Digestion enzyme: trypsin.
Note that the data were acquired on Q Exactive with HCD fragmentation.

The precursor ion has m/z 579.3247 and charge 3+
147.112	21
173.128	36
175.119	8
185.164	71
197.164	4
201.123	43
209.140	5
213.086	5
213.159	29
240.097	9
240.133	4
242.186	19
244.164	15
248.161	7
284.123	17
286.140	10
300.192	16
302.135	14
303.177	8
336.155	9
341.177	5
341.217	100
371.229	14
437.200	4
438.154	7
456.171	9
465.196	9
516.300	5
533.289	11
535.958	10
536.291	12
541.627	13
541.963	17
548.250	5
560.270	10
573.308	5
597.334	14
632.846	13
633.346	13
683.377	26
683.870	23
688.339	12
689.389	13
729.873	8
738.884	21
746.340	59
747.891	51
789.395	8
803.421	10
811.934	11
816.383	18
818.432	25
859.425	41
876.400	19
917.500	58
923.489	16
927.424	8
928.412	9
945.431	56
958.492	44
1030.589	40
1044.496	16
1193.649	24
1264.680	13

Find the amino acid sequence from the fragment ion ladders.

With a charge of 3+, the precursor at m/z 579.3247 amounts to 1734.952 Da as a neutral molecule.

y series, read from the C-terminus, beginning at water plus a proton (19.018):
y1 147.112: +128.094 = K
y2 248.161: +101.049 = T
y? 533.289: +285.128 = maybe E + R, or V + W; order not shown
y? 689.389: +156.100 = R
y? 818.432: +129.043 = E
y? 917.500: +99.068 = V
y? 1030.589: +113.089 = L/I
y? 1193.649: +163.060 = Y
y? 1264.680: +71.031 = A
From the last y ion up to MH+: 471.28 = a gap of unknown composition

Starting from a proton (1.007), the b series reads from the N-terminus:
b2 242.186: +241.179 = maybe K + L/I; order not shown
b3 371.229: +129.043 = E

Joining the ladders at b 371.229 and y 1264.680: 101.06 = T

So far the sequence reads (241.179 Da)ETAYLVER(285.128 Da)TK, with masses in place of the unread parts. Mass does not tell L from I, so L stands for either.

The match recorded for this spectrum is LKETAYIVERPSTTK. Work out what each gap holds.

241.179 Da is LK, whose residues add up to 241.179.
285.128 Da is PST, whose residues add up to 285.132.
The whole peptide comes to 1734.952 Da, against 1734.952 measured.

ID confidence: 0.99
Explained peaks: 147.112 = y1, 242.186 = b2, 248.161 = y2, 284.123 = internal-ETA-18, 286.140 = internal-PST, 302.135 = internal-ETA, 336.155 = internal-TAY, 371.229 = b3, 465.196 = internal-ETAY, 533.289 = y5, 541.627 = y14^3+, 541.963 = y14^3+ iso1, 597.334 = y10^2+, 632.846 = y11^2+, 633.346 = y11^2+ iso1, 683.377 = y12^2+, 689.389 = y6, 738.884 = y13-18^2+, 747.891 = y13^2+, 803.421 = y14-17^2+, 811.934 = y14^2+, 818.432 = y7, 917.500 = y8, 1030.589 = y9, 1193.649 = y10, 1264.680 = y11
Likely interfering peptide: IVEQDTMPPK (2+, m/z 579.29): 213.159 = b2, 244.164 = y2, 341.217 = y3, 573.308 = y5, 945.431 = y8, 1044.496 = y9